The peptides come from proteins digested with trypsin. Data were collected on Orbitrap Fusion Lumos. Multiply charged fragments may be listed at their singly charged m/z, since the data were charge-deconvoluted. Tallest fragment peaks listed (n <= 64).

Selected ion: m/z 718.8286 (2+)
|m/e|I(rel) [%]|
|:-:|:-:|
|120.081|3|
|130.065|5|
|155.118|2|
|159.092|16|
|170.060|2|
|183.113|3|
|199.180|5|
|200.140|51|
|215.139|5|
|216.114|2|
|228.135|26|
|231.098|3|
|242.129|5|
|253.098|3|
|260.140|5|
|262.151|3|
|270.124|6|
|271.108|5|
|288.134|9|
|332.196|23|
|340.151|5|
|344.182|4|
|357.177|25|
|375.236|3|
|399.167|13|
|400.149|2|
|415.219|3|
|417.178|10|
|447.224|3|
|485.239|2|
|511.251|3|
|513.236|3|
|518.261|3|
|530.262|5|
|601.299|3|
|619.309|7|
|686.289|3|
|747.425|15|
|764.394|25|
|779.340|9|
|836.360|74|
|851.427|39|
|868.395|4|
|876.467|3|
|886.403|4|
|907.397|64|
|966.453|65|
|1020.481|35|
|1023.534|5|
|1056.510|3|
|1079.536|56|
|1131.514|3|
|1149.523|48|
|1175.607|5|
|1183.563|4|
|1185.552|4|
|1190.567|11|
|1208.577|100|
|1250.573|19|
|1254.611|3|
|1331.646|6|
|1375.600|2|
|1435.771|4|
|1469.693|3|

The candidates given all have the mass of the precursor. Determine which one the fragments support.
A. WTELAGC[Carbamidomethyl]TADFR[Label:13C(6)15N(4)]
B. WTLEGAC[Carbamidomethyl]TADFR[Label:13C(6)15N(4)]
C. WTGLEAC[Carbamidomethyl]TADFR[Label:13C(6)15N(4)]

Candidate A, WTELAGC[Carbamidomethyl]TADFR[Label:13C(6)15N(4)].

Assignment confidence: almost certain
Fragment matches: 836.360 [y7]; 907.397 [y8]; 1149.523 [y10]; 1020.481 [y9]; 332.196 [y2]; 1250.573 [y11]; 159.092 [imm W]; 399.167 [b3-18]; 417.178 [b3]; 288.134 [b2]; 779.340 [y6]; 619.309 [y5]; 270.124 [b2-18]; 260.140 [a2]; 530.262 [b4]; 344.182 [int TEL]; 415.219 [int TELA]; 1131.514 [y10-18]; 518.261 [y4]; 447.224 [y3]; 120.081 [imm F]; 601.299 [b5]